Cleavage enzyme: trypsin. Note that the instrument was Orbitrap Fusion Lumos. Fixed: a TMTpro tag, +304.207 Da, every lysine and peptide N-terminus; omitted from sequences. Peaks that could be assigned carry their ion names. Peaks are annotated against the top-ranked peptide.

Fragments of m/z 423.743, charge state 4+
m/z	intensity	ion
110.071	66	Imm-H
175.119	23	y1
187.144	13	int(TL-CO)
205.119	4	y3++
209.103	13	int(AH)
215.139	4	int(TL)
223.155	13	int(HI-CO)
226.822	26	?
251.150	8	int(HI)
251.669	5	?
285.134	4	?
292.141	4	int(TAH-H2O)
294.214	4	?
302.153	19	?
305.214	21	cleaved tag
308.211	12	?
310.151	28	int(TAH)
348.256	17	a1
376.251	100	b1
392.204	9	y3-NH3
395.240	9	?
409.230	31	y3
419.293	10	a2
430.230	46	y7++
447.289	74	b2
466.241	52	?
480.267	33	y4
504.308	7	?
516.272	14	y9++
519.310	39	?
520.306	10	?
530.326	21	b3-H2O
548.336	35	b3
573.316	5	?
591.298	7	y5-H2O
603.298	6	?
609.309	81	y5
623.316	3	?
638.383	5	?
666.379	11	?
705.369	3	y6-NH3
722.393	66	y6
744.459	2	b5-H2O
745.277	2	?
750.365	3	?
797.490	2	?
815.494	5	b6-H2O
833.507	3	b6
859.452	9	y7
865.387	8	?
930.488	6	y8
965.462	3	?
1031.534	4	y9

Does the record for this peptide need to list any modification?
No.

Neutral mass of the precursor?
The calculation (m/z − 1.00728) × 4 returns 1690.943 Da.

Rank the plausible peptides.
AATLTAHIEAPHR
Reliability: high
Also possible: none found

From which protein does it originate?
Thiol:disulfide interchange protein (dsbD, Q6MIB0), residues 159 to 171.

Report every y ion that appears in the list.
y1, y3, y4, y5, y6, y7, y8 and y9.